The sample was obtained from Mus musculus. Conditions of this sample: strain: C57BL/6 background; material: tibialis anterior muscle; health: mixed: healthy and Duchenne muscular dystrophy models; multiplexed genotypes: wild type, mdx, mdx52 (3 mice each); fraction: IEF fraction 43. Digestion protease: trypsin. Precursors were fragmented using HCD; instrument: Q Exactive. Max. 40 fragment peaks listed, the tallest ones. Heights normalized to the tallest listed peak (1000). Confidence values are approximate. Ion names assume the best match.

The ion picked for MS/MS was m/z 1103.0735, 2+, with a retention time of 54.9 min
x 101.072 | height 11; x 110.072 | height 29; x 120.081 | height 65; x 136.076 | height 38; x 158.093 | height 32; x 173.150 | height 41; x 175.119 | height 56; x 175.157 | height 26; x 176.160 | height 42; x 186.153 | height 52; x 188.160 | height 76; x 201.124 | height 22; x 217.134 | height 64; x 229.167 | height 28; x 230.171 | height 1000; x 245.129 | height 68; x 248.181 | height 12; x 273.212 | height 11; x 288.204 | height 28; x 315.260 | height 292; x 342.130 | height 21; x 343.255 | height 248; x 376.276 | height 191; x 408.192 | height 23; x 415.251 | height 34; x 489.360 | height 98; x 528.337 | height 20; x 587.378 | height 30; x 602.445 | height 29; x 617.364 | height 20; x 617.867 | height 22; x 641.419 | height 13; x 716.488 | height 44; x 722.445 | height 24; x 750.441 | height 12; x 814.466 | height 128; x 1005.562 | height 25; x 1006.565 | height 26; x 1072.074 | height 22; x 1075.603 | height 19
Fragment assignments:
y1+ +K[+229.1629]: 376.276
y2+ +L: 489.360
y3+ +L: 602.445
y4+ +N: 716.488
y6+ +C[+57.0215]E: 1005.562
b1+ +[+229.1629]-I: 343.255
b3+ +PF: 587.378
b4+ +Y: 750.441
a1+: 315.260
a4+: 722.445
internal PFY: 408.192
Imm-F: 120.081
Imm-Y: 136.076
whole tag: 230.171
y6+ iso1: 1006.565
Sequence: [+229.1629]-IPFYM[+15.9949]STDC[+57.0215]ENLLK[+229.1629] (very strong, 99%)
PTMs: a TMT 6/10/11-plex tag on the N-terminus, oxidation on M5, carbamidomethylation on C9 and a TMT 6/10/11-plex tag on K14
Theoretical neutral mass: 2204.1263 Da
Backbone bonds with an ion: 8 of 13
Stretches of unproven order: P2-F3, M5-D8, C9-E10